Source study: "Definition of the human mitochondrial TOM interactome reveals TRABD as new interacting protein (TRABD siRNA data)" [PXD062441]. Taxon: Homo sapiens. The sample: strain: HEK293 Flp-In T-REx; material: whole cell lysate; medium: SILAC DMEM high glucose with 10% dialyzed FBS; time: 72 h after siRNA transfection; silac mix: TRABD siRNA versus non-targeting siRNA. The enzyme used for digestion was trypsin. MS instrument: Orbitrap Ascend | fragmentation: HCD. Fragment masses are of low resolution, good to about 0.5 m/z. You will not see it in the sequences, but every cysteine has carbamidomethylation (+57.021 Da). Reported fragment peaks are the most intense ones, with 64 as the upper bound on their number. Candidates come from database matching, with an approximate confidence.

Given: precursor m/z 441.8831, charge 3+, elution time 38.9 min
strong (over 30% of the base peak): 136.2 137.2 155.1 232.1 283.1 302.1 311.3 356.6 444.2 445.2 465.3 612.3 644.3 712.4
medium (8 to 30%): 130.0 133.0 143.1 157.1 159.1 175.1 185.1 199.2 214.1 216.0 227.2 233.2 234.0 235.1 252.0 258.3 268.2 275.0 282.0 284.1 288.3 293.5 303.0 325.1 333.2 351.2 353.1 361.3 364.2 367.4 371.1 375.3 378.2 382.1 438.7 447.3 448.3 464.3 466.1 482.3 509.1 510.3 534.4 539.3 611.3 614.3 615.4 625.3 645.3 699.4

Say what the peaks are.
imm(Y) = 136.2, y1-H2O = 137.2, y1 = 155.1, b2-NH3 = 235.1, b2 = 252.0, y2 = 302.1, b3-H2O = 333.2, b3 = 351.2, b6 2+ = 356.6, b4-H2O or y3-H2O = 447.3, y3 or b4 = 465.3, y4 = 612.3, b5 = 625.3, y5 = 699.4, b6 = 712.4

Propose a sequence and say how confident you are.
- DK[Label:13C(6)15N(2)]VNCSFYFK[Label:13C(6)15N(2)] (99%)

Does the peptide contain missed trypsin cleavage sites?
Missed cleavages: none.

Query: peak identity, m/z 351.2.
It is b3 at m/z 351.2: the first 3 residues (DKV), charge 1+.

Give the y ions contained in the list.
y1, y2, y4 and y5.